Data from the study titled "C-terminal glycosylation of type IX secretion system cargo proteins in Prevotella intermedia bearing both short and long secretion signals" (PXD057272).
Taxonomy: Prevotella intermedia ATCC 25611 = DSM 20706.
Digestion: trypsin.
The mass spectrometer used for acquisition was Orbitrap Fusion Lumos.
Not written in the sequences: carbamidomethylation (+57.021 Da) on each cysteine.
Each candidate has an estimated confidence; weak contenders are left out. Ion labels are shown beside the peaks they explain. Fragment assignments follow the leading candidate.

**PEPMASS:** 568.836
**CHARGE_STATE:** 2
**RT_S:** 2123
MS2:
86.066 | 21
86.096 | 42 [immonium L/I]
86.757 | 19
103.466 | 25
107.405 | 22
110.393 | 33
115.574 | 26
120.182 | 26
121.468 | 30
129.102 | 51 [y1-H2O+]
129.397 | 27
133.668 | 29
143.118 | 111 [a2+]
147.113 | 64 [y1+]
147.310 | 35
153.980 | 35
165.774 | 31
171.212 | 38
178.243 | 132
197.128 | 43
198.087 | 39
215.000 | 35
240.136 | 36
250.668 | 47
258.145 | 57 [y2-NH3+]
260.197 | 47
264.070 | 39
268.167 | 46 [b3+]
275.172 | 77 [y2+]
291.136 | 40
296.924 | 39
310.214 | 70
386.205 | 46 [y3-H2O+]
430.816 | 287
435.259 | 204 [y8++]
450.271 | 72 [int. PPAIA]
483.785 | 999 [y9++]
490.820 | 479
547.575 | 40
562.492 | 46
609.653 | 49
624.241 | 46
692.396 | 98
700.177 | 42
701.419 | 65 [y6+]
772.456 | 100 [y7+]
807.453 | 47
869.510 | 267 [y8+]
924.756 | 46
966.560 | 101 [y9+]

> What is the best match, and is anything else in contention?
#1 GLPPAIAIEQK, 0.99

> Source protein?
UvrABC system protein A (uvrA, A0A0S3UI29), residues 86 to 96 (shared; other genes: 1).

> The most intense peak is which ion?
m/z 483.785 is due to y9++, that is, the last 9 residues (PPAIAIEQK), charge 2+.

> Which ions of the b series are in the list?
b3.